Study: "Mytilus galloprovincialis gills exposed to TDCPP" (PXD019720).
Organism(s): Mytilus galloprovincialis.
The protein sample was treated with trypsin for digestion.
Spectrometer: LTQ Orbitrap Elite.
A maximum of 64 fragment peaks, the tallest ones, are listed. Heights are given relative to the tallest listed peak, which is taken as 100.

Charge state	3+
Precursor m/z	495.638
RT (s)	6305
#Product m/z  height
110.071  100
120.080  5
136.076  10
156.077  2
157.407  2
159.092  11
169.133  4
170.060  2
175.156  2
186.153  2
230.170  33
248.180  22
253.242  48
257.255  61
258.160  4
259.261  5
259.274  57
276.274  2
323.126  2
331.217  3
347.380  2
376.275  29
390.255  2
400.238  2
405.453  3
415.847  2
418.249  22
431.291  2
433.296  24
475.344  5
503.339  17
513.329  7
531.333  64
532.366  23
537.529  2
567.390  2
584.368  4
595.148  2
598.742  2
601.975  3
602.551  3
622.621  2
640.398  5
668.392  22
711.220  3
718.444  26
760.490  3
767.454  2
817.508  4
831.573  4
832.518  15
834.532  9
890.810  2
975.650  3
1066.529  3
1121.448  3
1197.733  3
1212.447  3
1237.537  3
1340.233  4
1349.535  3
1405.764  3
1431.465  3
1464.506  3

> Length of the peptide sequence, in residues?
The peptide is 9 residues long.

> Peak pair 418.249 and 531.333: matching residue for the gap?
Taking the difference yields 113.084, in agreement with leucine or isoleucine (L/I), residue mass 113.084.

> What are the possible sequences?
(+229.16)-TSLHVWVGK(+229.16) [99%]

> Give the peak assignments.
110.07 imm. H | 531.33 b3 | 230.17 whole tag | 376.28 y1 | 718.44 y4 | 433.30 y2 | 532.37 y3 | 668.39 b4 | 418.25 b2 | 503.34 a3 | 159.09 imm. W | 640.40 a4 | 817.51 y5 | 331.22 b1 | 767.45 b5 | 390.26 a2 | 400.24 b2-18

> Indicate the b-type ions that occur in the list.
b1, b2, b3, b4 and b5.

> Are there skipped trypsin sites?
No, none.

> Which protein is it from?
Actin-modulator (MGAL_10B002664, A0A8B6D0L8), residues 313 to 321.

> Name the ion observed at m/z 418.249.
That's b2 at m/z 418.249, in other words the first 2 residues (TS), charge 1+.